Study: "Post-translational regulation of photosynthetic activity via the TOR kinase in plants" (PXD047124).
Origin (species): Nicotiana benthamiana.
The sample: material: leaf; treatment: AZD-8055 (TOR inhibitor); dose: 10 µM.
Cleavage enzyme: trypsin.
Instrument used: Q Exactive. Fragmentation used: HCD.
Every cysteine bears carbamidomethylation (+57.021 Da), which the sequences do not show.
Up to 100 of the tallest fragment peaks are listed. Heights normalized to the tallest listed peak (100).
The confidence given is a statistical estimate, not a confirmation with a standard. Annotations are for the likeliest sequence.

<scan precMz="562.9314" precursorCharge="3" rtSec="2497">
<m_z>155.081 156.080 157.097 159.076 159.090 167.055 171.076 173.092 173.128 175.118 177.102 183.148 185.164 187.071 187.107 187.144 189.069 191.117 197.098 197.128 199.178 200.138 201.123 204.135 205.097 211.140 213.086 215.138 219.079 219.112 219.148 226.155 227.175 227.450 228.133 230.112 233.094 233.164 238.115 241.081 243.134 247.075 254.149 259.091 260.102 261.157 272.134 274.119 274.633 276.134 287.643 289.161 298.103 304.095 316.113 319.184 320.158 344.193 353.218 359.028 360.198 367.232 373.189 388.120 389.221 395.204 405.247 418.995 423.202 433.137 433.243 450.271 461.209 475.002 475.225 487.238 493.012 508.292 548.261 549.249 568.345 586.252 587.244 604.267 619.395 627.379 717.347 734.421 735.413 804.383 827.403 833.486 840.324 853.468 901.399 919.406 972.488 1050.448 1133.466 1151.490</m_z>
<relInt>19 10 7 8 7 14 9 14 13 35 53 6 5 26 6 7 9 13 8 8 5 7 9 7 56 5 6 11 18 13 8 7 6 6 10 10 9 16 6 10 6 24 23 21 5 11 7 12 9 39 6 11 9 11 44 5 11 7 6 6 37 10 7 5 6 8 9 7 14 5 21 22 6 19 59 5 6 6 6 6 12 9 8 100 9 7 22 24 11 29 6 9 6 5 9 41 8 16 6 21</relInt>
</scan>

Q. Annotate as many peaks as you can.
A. y1 = 175.118, y2 = 289.161, y3 = 360.198, y4 = 475.225, y4^2+ = 238.115, y5 = 604.267, y6 = 717.347, y7 = 804.383, y8 = 919.406, y9 = 1050.448, y10 = 1151.490, b2 = 205.097, b3 = 276.134, b4 = 423.202, y2-17 = 272.134, y5-18 = 586.252, y5-17 = 587.244, y8-18 = 901.399, a2 = 177.102, a4 = 395.204, int(DA-28) = 159.076, int(SL-28) = 173.128, int(DA) = 187.071, int(IT-28) = 187.144, int(FA-28) = 191.117, int(IT-18) = 197.128, int(SL) = 201.123, int(IT) = 215.138, int(MD-28) = 219.079, int(FA) = 219.112, int(TM) = 233.094, int(FI-28) = 233.164, int(LE) = 243.134, int(MD) = 247.075, int(FI) = 261.157, int(EDA-18) = 298.103, int(EDA) = 316.113, int(AFIT) = 433.243

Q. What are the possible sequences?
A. GFAFITMDSLEDANR, probability 99%

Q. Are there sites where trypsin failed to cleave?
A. There are none.

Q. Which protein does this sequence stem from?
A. Serine/arginine-rich splicing factor SR45a isoform X1 (LOC104235904, A0A1U7XM63, Nicotiana sylvestris), residues 99 to 113 (other genes whose proteins hold it: 3).